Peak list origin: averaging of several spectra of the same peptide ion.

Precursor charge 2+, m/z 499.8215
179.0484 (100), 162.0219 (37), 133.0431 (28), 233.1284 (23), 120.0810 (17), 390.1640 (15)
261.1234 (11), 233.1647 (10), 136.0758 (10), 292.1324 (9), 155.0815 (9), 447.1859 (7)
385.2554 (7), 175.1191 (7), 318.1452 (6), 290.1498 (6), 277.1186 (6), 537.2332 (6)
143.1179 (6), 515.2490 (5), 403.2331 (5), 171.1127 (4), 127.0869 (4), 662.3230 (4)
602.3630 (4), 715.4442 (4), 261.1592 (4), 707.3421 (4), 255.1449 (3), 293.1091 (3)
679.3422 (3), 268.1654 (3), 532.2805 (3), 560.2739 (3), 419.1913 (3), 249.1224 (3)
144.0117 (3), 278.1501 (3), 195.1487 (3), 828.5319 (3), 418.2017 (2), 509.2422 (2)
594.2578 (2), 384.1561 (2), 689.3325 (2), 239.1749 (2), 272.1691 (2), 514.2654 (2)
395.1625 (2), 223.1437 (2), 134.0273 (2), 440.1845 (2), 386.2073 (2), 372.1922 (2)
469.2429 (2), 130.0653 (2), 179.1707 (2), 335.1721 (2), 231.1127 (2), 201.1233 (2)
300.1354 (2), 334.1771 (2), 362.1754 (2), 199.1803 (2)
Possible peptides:
1. GIILNLLSR	0.90
Species: Escherichia coli
Labelled peaks:
143.1179 → a(2)
171.1127 → b(2)
175.1191 → y(1)
602.3630 → y(5)
715.4442 → y(6)
828.5319 → y(7)

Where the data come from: Source species: Escherichia coli. Fragmentation mode: HCD.